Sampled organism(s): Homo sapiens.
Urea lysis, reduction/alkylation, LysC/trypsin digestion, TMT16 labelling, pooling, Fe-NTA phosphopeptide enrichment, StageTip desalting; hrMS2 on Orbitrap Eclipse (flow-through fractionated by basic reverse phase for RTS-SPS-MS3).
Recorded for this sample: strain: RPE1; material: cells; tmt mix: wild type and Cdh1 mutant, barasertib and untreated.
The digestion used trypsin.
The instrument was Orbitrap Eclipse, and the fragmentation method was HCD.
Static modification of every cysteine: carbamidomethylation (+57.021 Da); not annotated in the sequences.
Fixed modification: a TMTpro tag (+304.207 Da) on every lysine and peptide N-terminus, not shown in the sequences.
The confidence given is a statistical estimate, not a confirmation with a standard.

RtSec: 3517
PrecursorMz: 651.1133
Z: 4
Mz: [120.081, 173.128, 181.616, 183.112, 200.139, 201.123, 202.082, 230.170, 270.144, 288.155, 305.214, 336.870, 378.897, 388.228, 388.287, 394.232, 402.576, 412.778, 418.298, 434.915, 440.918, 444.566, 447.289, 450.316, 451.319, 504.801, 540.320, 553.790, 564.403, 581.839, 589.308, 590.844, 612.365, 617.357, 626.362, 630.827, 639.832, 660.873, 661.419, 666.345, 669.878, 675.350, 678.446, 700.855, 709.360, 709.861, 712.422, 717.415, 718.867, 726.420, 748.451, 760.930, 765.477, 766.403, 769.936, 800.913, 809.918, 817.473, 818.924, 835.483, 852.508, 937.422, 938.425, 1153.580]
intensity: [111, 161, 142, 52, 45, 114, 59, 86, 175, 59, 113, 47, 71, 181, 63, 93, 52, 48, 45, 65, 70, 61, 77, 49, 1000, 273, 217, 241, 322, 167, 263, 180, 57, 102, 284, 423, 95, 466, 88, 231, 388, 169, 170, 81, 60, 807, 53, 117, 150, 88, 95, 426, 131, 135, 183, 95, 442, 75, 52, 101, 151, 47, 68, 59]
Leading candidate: SKS[Phospho]DATASISLSSNLK
Match probability: 60%
Alternatives: S[Phospho]KSDATASISLSSNLK, probability 40%
From protein: Phosphatidylinositol 4-kinase beta (PI4KB, Q9UBF8) | Precursor neutral mass: 2600.424 Da
Explained peaks for the leading candidate: 451.319 y1, 709.861 b8-H2O(2+), 809.918 b10-H2O(2+), 630.827 b6-H2O(2+), 669.878 b8-H3PO4(2+), 564.403 y2, 626.362 b7-H3PO4(2+), 504.801 b4-H3PO4(2+), 589.308 b5(2+), 553.790 b4(2+), 666.345 b7-H2O(2+), 540.320 b5-H3PO4(2+), 769.936 b10-H3PO4(2+), 590.844 b6-H3PO4(2+), 270.144 internal-SIS-H2O, 678.446 y3, 675.350 b7(2+), 173.128 internal-SI-CO, 852.508 y5, 718.867 b8(2+), 766.403 b9-H2O(2+), 765.477 y4, 201.123 internal-SI, 305.214 tag ion, 835.483 y5-NH3, 639.832 b6(2+), 726.420 b9-H3PO4(2+), 661.419 y3-NH3, 447.289 b3-H3PO4(2+), 288.155 internal-SIS, 202.082 internal-SN, 183.112 internal-SI-H2O, 818.924 b10(2+), 412.778 b2(2+)